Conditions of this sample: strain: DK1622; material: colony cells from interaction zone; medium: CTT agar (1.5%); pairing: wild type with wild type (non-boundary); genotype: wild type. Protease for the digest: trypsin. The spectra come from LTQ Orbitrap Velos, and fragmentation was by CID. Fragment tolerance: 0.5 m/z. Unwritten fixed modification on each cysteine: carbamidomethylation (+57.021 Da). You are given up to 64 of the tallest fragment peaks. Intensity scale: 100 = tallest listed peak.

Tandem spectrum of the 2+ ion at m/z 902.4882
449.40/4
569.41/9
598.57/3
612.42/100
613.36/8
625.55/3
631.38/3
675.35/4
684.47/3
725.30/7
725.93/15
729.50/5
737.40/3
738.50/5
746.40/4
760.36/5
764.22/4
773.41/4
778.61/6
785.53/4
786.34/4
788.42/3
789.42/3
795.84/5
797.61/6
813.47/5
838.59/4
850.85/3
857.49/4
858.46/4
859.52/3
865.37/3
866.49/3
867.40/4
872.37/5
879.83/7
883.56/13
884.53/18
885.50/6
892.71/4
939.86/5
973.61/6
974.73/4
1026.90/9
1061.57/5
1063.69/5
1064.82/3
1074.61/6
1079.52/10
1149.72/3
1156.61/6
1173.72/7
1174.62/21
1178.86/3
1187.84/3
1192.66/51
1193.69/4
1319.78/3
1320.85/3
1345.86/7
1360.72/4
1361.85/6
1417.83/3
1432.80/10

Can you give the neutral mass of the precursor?
Computed: 1802.962 Da. Method: (m/z − 1.00728) × 2.

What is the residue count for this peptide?
19 residues in total.

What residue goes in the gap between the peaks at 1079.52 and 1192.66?
Taking the difference yields 113.14, in agreement with leucine or isoleucine (L/I), residue mass 113.08.

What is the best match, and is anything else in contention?
SGGAVSGDFSTLIPGAVLR
Certainty: high, 99%

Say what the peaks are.
612.42,y6
631.38,b8
760.36,b9-H2O
838.59,y8
865.37,b10
1061.57,b12-H2O
1079.52,b12
1173.72,y11
1174.62,b13-H2O
1192.66,b13
1193.69,b13 isotope
1345.86,y13
1417.83,b16
1432.80,y14

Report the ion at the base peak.
m/z 612.42: y6, the last 6 residues (PGAVLR), charge 1+.

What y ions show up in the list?
y6, y8, y11, y13 and y14.

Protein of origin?
Adventurous gliding motility protein CglE (MXAN_4866, Q1D2U9), residues 106 to 124.